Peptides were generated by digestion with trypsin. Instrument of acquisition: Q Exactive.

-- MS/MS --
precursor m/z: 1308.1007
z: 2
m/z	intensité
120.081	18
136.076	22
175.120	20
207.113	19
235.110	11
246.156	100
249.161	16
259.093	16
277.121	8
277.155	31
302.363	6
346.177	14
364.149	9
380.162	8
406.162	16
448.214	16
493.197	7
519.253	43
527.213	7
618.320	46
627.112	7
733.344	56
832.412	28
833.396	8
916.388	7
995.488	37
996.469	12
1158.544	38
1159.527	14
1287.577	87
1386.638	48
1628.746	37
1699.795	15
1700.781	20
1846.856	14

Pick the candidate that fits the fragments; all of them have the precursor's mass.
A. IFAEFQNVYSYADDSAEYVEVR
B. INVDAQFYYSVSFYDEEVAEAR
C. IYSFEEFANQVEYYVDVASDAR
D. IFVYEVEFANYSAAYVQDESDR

The answer is IYSFEEFANQVEYYVDVASDAR, option C.

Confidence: very high
Assignments: 246.156 y2, 1287.577 y11, 733.344 y7, 1386.638 y12, 618.320 y6, 519.253 y5, 1158.544 y10, 995.488 y9, 1628.746 y14, 277.155 b2, 832.412 y8, 136.076 Y immonium, 175.120 y1, 207.113 int SF-CO, 120.081 F immonium, 448.214 y4, 406.162 int FEE, 249.161 a2, 259.093 int EE, 1699.795 y15, 346.177 b3-H2O, 1846.856 y16, 235.110 int SF, 364.149 int SFE, 527.213 int YSFE